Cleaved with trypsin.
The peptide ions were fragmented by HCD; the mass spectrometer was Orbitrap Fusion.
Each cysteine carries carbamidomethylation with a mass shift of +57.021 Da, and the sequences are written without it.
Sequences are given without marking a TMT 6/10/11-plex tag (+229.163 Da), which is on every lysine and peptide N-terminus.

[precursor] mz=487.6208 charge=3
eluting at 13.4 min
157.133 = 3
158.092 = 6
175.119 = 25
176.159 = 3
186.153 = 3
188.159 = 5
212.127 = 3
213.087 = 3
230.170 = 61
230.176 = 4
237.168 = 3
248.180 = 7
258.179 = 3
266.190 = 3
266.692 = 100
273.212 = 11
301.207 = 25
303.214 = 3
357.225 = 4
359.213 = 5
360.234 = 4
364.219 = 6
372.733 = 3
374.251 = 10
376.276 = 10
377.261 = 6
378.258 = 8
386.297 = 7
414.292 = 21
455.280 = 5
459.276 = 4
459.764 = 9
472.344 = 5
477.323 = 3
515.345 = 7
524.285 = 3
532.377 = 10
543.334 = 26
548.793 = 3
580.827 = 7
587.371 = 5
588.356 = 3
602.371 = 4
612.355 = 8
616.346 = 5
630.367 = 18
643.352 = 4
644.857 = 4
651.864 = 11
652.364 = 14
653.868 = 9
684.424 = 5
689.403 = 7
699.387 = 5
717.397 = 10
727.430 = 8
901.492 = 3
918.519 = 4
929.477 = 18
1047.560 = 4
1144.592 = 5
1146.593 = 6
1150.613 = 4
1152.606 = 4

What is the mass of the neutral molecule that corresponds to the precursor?
Result 1459.841 Da; calc: (m/z − 1.00728) × 3.

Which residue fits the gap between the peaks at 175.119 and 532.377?
The residue matching the gap of 357.258 is lysine (K) with a TMT 6/10/11-plex tag, residue mass 357.258.

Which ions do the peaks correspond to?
{"266.692": "y2^2", "230.170": "cleaved tag", "543.334": "b3", "301.207": "b1", "175.119": "y1", "414.292": "b2", "630.367": "b4", "929.477": "b7", "273.212": "a1", "717.397": "b5", "532.377": "y2", "459.764": "y6^2", "727.430": "y4-NH3", "612.355": "b4-H2O", "386.297": "a2", "580.827": "y8^2", "689.403": "a5", "364.219": "y4-NH3^2", "158.092": "y1-NH3", "699.387": "b5-H2O", "1047.560": "y7", "918.519": "y6", "602.371": "a4", "213.087": "PD internal", "372.733": "y4^2", "258.179": "y2-NH3^2", "524.285": "y7^2", "901.492": "y6-NH3"}

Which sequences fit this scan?
1. AIESSPDKR (confidence 99%)

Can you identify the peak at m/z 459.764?
Identity of m/z 459.764: y6^2 - the last 6 residues (SSPDKR), charge 2+.